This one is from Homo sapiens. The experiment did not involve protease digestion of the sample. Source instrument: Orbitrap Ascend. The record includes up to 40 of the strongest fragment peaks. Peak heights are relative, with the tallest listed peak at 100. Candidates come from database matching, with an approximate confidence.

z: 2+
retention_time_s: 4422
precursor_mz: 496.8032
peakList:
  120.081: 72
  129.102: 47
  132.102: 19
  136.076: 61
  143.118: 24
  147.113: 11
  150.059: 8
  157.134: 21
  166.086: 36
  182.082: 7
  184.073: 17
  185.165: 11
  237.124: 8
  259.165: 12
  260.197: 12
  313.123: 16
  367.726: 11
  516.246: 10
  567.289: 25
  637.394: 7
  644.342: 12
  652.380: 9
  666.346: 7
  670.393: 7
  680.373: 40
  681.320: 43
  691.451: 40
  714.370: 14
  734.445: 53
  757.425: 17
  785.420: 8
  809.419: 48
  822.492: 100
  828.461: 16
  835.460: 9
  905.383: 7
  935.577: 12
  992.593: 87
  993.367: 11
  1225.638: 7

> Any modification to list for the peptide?
No reportable modification.

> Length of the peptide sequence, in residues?
9 amino acid residues.

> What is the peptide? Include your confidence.
GLMGKFVLK
P(correct): 99%

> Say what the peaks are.
822.492 -> y7; 992.593 -> p; 120.081 -> imm(F); 129.102 -> y1-H2O; 691.451 -> y6; 143.118 -> a2; 935.577 -> y8; 260.197 -> y2; 147.113 -> y1

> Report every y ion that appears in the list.
y1, y2, y6, y7 and y8.

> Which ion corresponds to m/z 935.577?
The peak at m/z 935.577 belongs to y8, i.e. the last 8 residues (LMGKFVLK), charge 1+.